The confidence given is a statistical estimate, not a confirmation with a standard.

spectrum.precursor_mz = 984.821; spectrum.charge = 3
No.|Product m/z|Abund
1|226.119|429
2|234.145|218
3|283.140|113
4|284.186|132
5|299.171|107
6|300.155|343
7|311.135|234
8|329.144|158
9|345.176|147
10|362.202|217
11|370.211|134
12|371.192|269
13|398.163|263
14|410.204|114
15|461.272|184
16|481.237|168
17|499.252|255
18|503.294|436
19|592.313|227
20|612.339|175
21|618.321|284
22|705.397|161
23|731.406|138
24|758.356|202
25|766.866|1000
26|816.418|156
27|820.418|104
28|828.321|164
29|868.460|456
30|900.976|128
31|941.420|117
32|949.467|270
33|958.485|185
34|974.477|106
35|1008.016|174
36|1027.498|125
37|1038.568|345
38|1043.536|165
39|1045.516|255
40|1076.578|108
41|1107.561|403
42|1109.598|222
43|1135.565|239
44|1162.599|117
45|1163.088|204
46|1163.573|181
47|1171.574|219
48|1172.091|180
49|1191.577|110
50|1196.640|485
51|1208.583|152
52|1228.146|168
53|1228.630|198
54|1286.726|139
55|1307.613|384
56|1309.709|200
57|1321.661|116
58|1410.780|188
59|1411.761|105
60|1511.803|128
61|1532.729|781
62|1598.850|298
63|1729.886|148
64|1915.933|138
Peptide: AGTSVMLWQAYLVPQGDSVEDIMVQSK 0.99
Mods: none; Calculated mass: 2951.4409 Da; Share of listed intensity explained: 35%; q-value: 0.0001; Source protein: DUF2914 domain-containing protein (MXAN_0703, Q1DEF2); Protein's organism: Myxococcus xanthus; Precursor neutral mass: 2951.441 Da
Identified fragments: 234.145 (y2), 283.140 (int PQG), 345.176 (y3-17), 362.202 (y3), 461.272 (y4), 592.313 (y5), 705.397 (y6), 758.356 (y14-17^2), 766.866 (y14^2), 820.418 (y7), 949.467 (y8), 974.477 (b9), 1027.498 (b10-18), 1045.516 (b10), 1135.565 (y10), 1208.583 (b11), 1307.613 (y12), 1321.661 (b12), 1532.729 (y14)

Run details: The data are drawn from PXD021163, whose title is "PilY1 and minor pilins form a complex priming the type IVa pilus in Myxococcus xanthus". The sample was obtained from Myxococcus xanthus DK 1622. Recorded for this sample: strain: DK1622 derivative. Digestion: trypsin. The mass spectrometer was Q Exactive.